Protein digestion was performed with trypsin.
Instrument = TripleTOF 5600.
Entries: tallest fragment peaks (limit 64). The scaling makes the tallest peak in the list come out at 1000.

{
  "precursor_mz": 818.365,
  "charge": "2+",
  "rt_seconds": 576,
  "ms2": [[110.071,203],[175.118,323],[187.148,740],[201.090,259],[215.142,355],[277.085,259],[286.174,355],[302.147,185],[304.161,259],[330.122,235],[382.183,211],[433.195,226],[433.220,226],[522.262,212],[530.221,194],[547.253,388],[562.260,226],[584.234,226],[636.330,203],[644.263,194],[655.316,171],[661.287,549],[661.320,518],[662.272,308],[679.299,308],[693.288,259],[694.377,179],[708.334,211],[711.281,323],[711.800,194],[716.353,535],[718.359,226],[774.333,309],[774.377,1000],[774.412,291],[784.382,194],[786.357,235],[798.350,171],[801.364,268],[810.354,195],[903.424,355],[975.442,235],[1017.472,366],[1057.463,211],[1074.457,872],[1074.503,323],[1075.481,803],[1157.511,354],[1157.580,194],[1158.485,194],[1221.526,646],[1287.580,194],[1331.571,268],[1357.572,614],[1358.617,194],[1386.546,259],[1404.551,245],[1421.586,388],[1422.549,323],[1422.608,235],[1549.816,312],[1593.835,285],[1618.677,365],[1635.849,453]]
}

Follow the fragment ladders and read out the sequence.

Charge 2+ and m/z 818.365 put the neutral mass of the precursor at 1634.715 Da.

Stepping through the y ions from the C-terminus, beginning from water plus a proton (19.018):
y1 175.118: +156.100 = R
y2 304.161: +129.043 = E
y4 547.253: +243.092 = possibly D + Q, or E + N, or G + W
y5 661.287: +114.034 = N
y6 774.377: +113.090 = L/I
y7 903.424: +129.047 = E
y8 1017.472: +114.048 = N
y10 1221.526: +204.054 = possibly G + M(+15.99)
y12 1421.586: +200.060 = possibly A + E
MH+ minus the last y ion: 214.14 = possibly L/I + T

The b series goes from the N-terminus, and its starting value is a proton (1.007):
b2 215.142: +214.135 = possibly L/I + T
b3 286.174: +71.032 = A
b5 562.260: +276.086 = possibly E + M(+15.99)
b ion 975.442: +413.182 = an unassigned stretch

Between the cleavages of b 286.174 and y 1221.526, by the precursor mass: 129.03 = E
Between the cleavages of b 562.260 and y 1221.526, by the precursor mass: 147.06 = M(+15.99)
Between the cleavages of b 562.260 and y 1017.472, by the precursor mass: 57.00 = G

The steps fix [gap 214.135]AEM(ox)GNELN[gap 243.092]ER, where a mass stands for residues that they leave open. Read L as L or I.

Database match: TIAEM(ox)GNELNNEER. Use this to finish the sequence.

- TI: calculated 214.132, observed 214.135
- NE: calculated 243.086, observed 243.092
Its calculated mass is 1634.721 Da, and the precursor gives 1634.715.

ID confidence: firm, 99%
Peak identities:
ion	m/z
y1	175.12
a2	187.15
b2	215.14
b3	286.17
y2	304.16
y4-NH3	530.22
y4	547.25
b5	562.26
y5-NH3	644.26
y5	661.29
y6	774.38
y7	903.42
b9	975.44
y8	1017.47
y9-NH3	1057.46
y10	1221.53
y12-NH3	1404.55
y12	1421.59